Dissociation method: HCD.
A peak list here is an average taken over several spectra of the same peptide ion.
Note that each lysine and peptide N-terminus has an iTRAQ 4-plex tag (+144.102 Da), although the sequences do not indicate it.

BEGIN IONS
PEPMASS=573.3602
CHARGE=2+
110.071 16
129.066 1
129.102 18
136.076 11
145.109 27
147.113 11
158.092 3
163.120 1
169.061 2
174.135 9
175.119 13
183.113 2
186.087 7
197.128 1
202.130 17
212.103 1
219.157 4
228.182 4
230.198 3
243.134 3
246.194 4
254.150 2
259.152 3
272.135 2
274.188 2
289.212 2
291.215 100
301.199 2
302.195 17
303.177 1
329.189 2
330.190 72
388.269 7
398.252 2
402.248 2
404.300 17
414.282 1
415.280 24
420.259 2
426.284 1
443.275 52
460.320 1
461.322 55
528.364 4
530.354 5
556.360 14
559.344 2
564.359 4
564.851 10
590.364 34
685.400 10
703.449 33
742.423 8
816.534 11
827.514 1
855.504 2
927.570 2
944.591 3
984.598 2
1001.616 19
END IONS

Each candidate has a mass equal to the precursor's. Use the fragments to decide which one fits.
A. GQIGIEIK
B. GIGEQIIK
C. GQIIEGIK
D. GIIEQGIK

Result: C, GQIIEGIK.

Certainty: very strong
Marked peaks: whole tag 145.11, a1+ 174.14, b1+ 202.13, IE internal 243.13, y1-NH3+ 274.19, y1+ 291.22, a2+ 302.20, b2+ 330.19, y2+ 404.30, a3+ 415.28, b3+ 443.28, y3+ 461.32, a4+ 528.36, b4+ 556.36, prec-H2O++ 564.36, prec-NH3++ 564.85, y4+ 590.36, b5+ 685.40, y5+ 703.45, b6+ 742.42, y6+ 816.53, a7+ 827.51, b7+ 855.50, y7-NH3+ 927.57, y7+ 944.59